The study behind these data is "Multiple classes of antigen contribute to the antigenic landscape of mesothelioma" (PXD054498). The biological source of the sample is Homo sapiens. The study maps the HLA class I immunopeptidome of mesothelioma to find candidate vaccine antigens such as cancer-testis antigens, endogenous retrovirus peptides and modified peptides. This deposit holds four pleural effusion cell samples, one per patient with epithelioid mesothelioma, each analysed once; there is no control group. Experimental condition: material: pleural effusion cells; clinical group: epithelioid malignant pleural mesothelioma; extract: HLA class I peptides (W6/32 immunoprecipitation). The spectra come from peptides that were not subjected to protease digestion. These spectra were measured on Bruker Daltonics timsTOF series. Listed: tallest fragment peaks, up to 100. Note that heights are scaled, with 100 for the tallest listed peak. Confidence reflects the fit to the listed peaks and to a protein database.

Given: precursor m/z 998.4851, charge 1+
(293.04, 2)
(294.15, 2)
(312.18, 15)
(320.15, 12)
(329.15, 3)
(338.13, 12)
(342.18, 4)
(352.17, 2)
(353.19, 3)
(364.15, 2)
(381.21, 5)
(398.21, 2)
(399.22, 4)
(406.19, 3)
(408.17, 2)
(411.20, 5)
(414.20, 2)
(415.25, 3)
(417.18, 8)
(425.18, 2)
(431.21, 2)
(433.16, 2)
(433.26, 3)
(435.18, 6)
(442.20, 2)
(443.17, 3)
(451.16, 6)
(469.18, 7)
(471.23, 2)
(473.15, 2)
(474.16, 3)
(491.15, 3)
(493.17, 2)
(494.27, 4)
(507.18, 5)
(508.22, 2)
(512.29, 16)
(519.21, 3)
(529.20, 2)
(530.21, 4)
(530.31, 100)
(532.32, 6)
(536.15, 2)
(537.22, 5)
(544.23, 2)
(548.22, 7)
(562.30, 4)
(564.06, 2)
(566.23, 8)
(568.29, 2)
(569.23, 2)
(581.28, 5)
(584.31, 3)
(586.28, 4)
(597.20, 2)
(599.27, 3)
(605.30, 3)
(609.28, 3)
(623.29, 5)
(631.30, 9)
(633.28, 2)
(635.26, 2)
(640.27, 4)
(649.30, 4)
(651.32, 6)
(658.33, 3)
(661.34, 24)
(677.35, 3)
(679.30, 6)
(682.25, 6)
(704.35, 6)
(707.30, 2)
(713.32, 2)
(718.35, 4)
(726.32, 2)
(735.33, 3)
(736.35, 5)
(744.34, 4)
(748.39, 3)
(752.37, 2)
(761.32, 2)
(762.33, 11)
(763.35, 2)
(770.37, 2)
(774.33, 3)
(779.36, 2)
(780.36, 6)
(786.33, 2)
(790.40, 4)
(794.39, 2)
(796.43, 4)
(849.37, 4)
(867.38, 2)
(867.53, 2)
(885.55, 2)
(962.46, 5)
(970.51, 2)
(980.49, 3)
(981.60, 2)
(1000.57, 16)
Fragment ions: 530.31 [y5]; 661.34 [y6]; 512.29 [y5-H2O]; 312.18 [int. PLT]; 338.13 [b3]; 762.33 [b7-H2O]; 566.23 [b5]; 548.22 [b5-H2O]; 469.18 [b4]; 780.36 [b7]; 679.30 [b6]; 451.16 [b4-H2O]; 651.32 [a6]; 399.22 [int. PLTS]; 342.18 [int. MPL]; 849.37 [b8-H2O]; 433.26 [y4]; 748.39 [y7]; 415.25 [y4-H2O]; 980.49 [precursor-H2O]; 867.38 [b8]; 752.37 [a7]
Peptide matches:
1. SYSMPLTSI 99%
Mods: none | Chemical formula: C44H71N9O15S | Theoretical neutral mass: 997.4790 Da | Matched intensity: 49% | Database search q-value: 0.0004 | Protein's organism: Homo sapiens | Observed mass: 997.478 Da | Order taken from the database: S1-Y2